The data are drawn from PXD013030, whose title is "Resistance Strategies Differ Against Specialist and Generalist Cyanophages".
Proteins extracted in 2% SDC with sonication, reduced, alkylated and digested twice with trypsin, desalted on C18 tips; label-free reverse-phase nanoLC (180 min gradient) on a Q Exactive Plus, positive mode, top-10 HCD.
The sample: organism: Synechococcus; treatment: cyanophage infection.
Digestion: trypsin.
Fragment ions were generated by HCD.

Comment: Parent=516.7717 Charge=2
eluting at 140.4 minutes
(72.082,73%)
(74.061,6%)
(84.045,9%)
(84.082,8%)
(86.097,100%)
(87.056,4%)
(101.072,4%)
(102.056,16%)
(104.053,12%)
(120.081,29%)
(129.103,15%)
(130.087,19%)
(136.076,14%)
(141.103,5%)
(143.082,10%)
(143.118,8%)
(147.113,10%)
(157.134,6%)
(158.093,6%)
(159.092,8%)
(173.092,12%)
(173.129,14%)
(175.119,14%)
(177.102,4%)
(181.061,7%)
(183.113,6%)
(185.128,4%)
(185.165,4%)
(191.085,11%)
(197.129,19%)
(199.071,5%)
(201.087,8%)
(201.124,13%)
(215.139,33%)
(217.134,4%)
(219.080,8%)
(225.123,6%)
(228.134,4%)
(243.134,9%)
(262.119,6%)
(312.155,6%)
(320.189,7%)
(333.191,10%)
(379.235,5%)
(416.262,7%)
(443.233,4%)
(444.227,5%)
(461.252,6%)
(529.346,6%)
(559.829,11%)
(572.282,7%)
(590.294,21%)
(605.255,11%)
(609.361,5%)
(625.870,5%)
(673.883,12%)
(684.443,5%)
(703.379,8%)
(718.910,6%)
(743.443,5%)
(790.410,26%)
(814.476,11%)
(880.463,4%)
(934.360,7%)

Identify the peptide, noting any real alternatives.
#1 ELSLEQWK (very high)

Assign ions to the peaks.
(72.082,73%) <none>
(74.061,6%) <none>
(84.045,9%) <immonium E-H2O>
(84.082,8%) <immonium K-NH3>
(86.097,100%) <immonium L/I>
(87.056,4%) <none>
(101.072,4%) <immonium Q>
(102.056,16%) <a1>
(104.053,12%) <none>
(120.081,29%) <none>
(129.103,15%) <y1-H2O>
(130.087,19%) <y1-NH3>
(136.076,14%) <none>
(141.103,5%) <none>
(143.082,10%) <none>
(143.118,8%) <none>
(147.113,10%) <y1>
(157.134,6%) <none>
(158.093,6%) <none>
(159.092,8%) <immonium W>
(173.092,12%) <none>
(173.129,14%) <none>
(175.119,14%) <none>
(177.102,4%) <none>
(181.061,7%) <none>
(183.113,6%) <none>
(185.128,4%) <none>
(185.165,4%) <none>
(191.085,11%) <none>
(197.129,19%) <none>
(199.071,5%) <none>
(201.087,8%) <none>
(201.124,13%) <none>
(215.139,33%) <a2>
(217.134,4%) <none>
(219.080,8%) <none>
(225.123,6%) <b2-H2O>
(228.134,4%) <none>
(243.134,9%) <b2>
(262.119,6%) <none>
(312.155,6%) <b3-H2O>
(320.189,7%) <none>
(333.191,10%) <y2>
(379.235,5%) <none>
(416.262,7%) <none>
(443.233,4%) <none>
(444.227,5%) <y3-NH3>
(461.252,6%) <y3>
(529.346,6%) <none>
(559.829,11%) <none>
(572.282,7%) <y4-H2O>
(590.294,21%) <y4>
(605.255,11%) <none>
(609.361,5%) <none>
(625.870,5%) <none>
(673.883,12%) <none>
(684.443,5%) <none>
(703.379,8%) <y5>
(718.910,6%) <none>
(743.443,5%) <none>
(790.410,26%) <y6>
(814.476,11%) <none>
(880.463,4%) <none>
(934.360,7%) <none>

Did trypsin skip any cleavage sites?
Missed sites: 0.

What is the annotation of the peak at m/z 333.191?
At m/z 333.191: y2, corresponding to the last 2 residues (WK), charge 1+.